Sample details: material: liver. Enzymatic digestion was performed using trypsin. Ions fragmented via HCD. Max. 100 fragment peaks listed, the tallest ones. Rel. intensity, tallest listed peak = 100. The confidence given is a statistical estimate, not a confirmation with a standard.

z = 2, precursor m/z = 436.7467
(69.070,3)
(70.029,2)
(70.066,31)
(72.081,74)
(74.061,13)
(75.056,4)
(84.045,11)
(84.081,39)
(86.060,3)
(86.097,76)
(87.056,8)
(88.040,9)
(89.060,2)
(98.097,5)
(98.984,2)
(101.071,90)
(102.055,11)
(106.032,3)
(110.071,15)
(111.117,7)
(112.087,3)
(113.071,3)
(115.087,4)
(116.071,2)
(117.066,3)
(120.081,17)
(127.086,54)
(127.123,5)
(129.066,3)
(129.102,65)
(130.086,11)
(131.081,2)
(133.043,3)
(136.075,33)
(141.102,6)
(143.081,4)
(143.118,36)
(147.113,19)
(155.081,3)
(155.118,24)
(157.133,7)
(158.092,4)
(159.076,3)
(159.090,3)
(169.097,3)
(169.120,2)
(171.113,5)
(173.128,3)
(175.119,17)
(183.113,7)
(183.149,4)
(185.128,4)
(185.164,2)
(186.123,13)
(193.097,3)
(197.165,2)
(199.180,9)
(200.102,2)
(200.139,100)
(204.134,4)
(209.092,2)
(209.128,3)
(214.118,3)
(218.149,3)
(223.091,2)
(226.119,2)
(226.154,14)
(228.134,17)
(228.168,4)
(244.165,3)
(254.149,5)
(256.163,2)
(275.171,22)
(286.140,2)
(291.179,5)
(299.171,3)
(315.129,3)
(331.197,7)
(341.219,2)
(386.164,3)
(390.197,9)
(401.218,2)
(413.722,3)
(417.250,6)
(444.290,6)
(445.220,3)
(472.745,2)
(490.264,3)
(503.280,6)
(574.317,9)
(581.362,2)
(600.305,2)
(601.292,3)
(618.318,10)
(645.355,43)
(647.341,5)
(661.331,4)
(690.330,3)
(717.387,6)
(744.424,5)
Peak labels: a2 200.139, a1 101.071, Imm-L/I 86.097, Imm-V 72.081, y1-18 129.102, y7 645.355, Imm-K-17 84.081, int. VA-28 143.118, y3 275.171, y1 147.113, b2 228.134, y1-17 130.086, Imm-D 88.040, y6 574.317, y4 390.197, int. AL-28 157.133, y5 503.280, y8 744.424, int. VA 171.113, int. AA 143.081, int. AA-28 115.087, int. AL 185.128, b3 299.171, y2 218.149, b1 129.066, int. AAL 256.163, int. LDG 286.140
Best hit: [Carbamidomethyl]-AVAALDGAK
Confidence: strong, 85%
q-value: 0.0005
Residues the ladder does not order: none